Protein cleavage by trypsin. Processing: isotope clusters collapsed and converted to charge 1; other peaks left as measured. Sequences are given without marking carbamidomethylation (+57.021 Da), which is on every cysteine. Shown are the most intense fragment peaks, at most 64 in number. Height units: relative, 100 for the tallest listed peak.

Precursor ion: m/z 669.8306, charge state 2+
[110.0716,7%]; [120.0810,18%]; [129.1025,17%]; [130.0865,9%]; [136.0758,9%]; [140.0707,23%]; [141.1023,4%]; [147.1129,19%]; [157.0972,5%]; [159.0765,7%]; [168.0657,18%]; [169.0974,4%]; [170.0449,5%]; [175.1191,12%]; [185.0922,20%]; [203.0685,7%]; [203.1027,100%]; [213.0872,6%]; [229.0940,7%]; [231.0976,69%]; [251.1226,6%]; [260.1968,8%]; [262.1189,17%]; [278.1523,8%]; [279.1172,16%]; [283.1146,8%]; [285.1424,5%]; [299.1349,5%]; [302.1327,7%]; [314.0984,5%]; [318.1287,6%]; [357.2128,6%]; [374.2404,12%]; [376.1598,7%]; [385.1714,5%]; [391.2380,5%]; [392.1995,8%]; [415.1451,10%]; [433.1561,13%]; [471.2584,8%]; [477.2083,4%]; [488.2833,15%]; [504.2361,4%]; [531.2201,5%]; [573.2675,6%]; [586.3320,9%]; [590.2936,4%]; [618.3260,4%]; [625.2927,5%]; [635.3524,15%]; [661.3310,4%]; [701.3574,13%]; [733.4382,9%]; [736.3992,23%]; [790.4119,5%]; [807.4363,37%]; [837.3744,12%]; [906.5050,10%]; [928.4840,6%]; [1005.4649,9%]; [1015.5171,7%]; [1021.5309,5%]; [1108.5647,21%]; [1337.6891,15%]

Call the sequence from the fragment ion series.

The uncharged mass of the precursor at m/z 669.8306 (2+) is 1337.647 Da.

With water plus a proton (19.018) as the starting point, the y ladder from the C-terminus reads:
y1 147.1129: +128.0951 = K
y2 260.1968: +113.0839 = L/I
y3 374.2404: +114.0436 = N
y4 488.2833: +114.0429 = N
y5 635.3524: +147.0691 = F
y6 736.3992: +101.0468 = T
y7 807.4363: +71.0371 = A
y8 906.5050: +99.0687 = V
y9 1021.5309: +115.0259 = D
y10 1108.5647: +87.0338 = S
Final y -> MH+: 230.09 = a gap that may be E + T, or M + V (this step gives no order)

b series (read from the N-terminus; start 1.007, a proton):
b2 231.0976: +230.0903 = a gap that may be E + T, or M + V (this step gives no order)
b3 318.1287: +87.0311 = S
b4 433.1561: +115.0274 = D

What the steps support is <230.0903>SDVATFNNLK; they leave the rest open. L stands for leucine or isoleucine, which have the same mass.

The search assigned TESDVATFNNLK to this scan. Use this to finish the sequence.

TE weighs 230.090, for the gap of 230.0903.
Calculated mass 1337.646 Da; observed 1337.647 Da.

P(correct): 99%
Ions assigned:
- 147.1129: y1
- 260.1968: y2
- 374.2404: y3
- 488.2833: y4
- 635.3524: y5
- 736.3992: y6
- 807.4363: y7
- 906.5050: y8
- 1021.5309: y9
- 1108.5647: y10
- 231.0976: b2
- 318.1287: b3
- 433.1561: b4
- 129.1025: y1-H2O
- 130.0865: y1-NH3
- 357.2128: y3-NH3
- 471.2584: y4-NH3
- 618.3260: y5-NH3
- 790.4119: y7-NH3
- 213.0872: b2-H2O
- 415.1451: b4-H2O
- 203.1027: a2
- 203.0685: int SD
- 229.0940: int NN
- 262.1189: int FN
- 302.1327: int SDV
- 376.1598: int FNN
- 477.2083: int TFNN
- 120.0810: imm(F)